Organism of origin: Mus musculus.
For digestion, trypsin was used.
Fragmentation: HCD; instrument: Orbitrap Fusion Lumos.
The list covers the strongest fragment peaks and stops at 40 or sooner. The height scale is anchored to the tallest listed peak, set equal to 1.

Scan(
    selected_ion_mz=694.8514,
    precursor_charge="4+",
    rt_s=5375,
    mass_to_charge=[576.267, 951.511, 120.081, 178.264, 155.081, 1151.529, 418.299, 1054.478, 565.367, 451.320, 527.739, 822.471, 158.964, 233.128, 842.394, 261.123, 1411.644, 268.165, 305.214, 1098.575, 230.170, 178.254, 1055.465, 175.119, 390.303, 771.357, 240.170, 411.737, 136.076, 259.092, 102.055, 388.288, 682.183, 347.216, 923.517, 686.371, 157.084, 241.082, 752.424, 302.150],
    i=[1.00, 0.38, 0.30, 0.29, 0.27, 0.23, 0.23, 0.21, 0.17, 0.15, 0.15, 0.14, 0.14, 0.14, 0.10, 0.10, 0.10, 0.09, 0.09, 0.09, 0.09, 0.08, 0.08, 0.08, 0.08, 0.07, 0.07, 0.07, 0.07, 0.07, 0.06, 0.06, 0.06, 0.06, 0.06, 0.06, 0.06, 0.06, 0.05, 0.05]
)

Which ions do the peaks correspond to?
175.119 y1; 771.357 y6; 842.394 y7; 1054.478 y9; 527.739 y9^2+; 1151.529 y10; 576.267 y10^2+; 1411.644 y12; 418.299 b1; 565.367 b2; 822.471 b4; 951.511 b5; 1098.575 b6; 390.303 a1; 923.517 a5; 155.081 internal PG; 233.128 internal PY-CO; 241.082 internal EE-H2O; 259.092 internal EE; 261.123 internal PY; 268.165 internal PGI; 302.150 internal FPG; 102.055 imm. E; 120.081 imm. F; 136.076 imm. Y; 305.214 whole tag

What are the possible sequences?
(tmtpro)-LFQEEFPGIPYPPDAAVEC(cam)HR (confidence 0.99)

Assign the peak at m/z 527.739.
The ion at m/z 527.739 is y9^2+, corresponding to the last 9 residues (PDAAVECHR), charge 2+.

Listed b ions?
b1, b2, b4, b5 and b6.

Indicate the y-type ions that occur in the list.
y1, y6, y7, y9, y10 and y12.